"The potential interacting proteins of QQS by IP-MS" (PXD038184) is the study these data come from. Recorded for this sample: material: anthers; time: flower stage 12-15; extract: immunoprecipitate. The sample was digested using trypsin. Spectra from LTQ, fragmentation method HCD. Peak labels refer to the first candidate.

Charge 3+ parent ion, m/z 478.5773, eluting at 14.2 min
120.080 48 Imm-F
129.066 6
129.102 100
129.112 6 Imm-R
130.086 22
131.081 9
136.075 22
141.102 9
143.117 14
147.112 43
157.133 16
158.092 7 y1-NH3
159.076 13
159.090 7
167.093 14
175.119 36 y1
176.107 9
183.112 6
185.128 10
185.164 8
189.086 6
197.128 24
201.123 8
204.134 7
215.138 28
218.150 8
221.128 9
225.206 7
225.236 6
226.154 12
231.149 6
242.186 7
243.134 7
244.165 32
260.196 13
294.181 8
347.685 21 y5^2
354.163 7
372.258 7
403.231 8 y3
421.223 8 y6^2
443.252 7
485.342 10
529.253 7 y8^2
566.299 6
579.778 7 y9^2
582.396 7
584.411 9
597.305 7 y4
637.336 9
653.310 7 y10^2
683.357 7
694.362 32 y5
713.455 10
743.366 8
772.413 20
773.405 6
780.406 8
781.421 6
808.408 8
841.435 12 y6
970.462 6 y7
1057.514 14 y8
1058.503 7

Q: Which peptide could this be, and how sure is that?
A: KFTSEFPH[Carbamidomethyl]VER
Match confidence: 0.85

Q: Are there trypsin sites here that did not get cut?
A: The missed-cleavage count is 1, with no cut after K1.

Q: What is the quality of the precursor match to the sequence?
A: The m/z should be 478.5772 in theory, so the error is +0.1 ppm.

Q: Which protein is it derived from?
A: Probable elongation factor 1-gamma 1 (At1g09640, O04487), residues 178 to 188.

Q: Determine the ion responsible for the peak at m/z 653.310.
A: m/z 653.310 is y10^2: the last 10 residues (FTSEFPHVER), charge 2+.